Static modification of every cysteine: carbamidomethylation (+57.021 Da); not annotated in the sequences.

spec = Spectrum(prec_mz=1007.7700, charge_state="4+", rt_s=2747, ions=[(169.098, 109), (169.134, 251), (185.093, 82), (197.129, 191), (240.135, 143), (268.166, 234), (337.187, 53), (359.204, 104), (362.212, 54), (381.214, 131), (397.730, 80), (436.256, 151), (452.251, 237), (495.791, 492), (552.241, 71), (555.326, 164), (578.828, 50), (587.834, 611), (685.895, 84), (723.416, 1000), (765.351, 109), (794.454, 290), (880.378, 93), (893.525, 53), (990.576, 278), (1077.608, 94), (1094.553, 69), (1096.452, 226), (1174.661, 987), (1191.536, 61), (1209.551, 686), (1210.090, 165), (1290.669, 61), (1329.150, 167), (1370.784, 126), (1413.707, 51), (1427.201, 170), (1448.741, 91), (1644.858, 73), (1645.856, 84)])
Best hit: GDIHENVDTDLPGSLGQSEEKPVPAAPVPSPVAPAPVPSR selected as M+1
ID confidence: 0.90
Calculated monoisotopic mass: 4026.0334 Da
Intensity explained: 93%
Cleavages seen: 14 of 39
Protein: Jupiter microtubule associated homolog 1 (JPT1, Q9UK76)
Precursor neutral mass: 4027.051 Da (M+1 peak)
Order not shown by the fragments: G1-E5, N6-V7, T9-D10, P12-A26, P27-V28, P34-A35, P36-V37, P38-R40
Peaks accounted for:
y3	359.204
y5	555.326
y7	723.416
y7 2+	362.212
y8	794.454
y8 2+	397.730
y9	893.525
y10	990.576
y10 2+	495.791
y11	1077.608
y12	1174.661
y12 2+	587.834
y14	1370.784
y14 2+	685.895
b5	552.241
b7	765.351
b8	880.378
b10	1096.452
b11	1209.551
b26 2+	1329.150
b28 2+	1427.201
y12-H2O 2+	578.828
b11-H2O	1191.536
int. PA	169.098
int. PV-CO	169.134
int. PS	185.093
int. PV	197.129
int. PAA	240.135
int. LPG	268.166
int. PAAP	337.187
int. PVPS	381.214
int. PVPAA	436.256
int. PSPVA	452.251

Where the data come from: Sample organism: Homo sapiens. Fragmentation method: HCD.